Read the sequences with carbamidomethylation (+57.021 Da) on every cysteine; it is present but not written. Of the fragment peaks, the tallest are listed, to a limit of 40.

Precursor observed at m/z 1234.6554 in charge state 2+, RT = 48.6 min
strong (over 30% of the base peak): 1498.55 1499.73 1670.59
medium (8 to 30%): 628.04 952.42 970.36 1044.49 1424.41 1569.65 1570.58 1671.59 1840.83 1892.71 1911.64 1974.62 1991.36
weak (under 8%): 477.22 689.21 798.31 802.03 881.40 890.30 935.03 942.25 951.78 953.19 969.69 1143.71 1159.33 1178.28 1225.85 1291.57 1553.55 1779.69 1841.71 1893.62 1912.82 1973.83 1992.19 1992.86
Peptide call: (pyro)-QAMKDAGLTAPEIDEIILVGGSTR
Certainty: 90%
Chemical formula: C106H178N28O37S | Precursor error: +13.5 ppm | Explained intensity: 84% | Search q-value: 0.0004 | Protein's organism: Trichococcus patagoniensis
Annotation: y5 at 477.22 | b6 at 628.04 | y7 at 689.21 | b8 at 798.31 | b17(2+) at 890.30 | a10 at 942.25 | b10-H2O at 952.42 | b10 at 970.36 | y10 at 1044.49 | y11 at 1159.33 | b12-H2O at 1178.28 | b14 at 1424.41 | y14 at 1498.55 | y14 isotope at 1499.73 | b15 at 1553.55 | y15 at 1569.65 | y15 isotope at 1570.58 | y16 at 1670.59 | y16 isotope at 1671.59 | b17 at 1779.69 | y18 at 1840.83 | y18 isotope at 1841.71 | b18 at 1892.71 | b18 isotope at 1893.62 | y19 at 1911.64 | y19 isotope at 1912.82 | b19-H2O at 1973.83

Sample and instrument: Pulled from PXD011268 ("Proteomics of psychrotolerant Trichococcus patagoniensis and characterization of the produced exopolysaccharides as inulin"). Material from Trichococcus patagoniensis was analysed. Protease used: trypsin. Which instrument and fragmentation? LTQ Orbitrap and CID. Fragment m/z values are accurate only to about 0.5.